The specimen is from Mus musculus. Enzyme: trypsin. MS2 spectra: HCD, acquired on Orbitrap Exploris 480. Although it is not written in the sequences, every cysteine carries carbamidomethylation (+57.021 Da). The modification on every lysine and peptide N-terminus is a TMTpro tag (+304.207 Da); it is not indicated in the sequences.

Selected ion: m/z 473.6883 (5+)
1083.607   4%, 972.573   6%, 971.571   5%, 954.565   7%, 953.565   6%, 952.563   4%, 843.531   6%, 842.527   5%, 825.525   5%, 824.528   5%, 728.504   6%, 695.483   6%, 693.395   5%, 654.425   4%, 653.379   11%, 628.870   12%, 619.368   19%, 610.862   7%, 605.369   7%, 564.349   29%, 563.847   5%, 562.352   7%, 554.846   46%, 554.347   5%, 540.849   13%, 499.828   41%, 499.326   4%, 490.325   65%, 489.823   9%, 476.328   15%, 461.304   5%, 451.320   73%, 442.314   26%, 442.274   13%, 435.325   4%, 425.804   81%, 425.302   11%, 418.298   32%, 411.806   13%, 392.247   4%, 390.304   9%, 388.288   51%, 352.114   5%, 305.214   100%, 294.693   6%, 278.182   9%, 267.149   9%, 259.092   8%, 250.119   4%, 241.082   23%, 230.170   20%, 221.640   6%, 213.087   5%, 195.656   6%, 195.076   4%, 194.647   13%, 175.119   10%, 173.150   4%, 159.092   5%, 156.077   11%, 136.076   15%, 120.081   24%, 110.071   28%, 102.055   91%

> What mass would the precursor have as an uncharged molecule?
The value is 2363.405 Da, the product of (m/z − 1.00728) and 5.

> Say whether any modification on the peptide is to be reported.
Negative.

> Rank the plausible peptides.
LKEEEEDKK
Confidence: 99%
Also possible: none in contention

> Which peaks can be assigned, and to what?
y1 451.32
y2²⁺ 442.31
y3²⁺ 499.83
y4²⁺ 564.35
y5²⁺ 628.87
y6²⁺ 693.40
b1 418.30
b2²⁺ 425.80
b3²⁺ 490.33
b4²⁺ 554.85
b5²⁺ 619.37
a1 390.30
int(EE-H2O) 241.08
int(EE) 259.09
int(KE) 562.35
imm. E 102.06
intact tag 305.21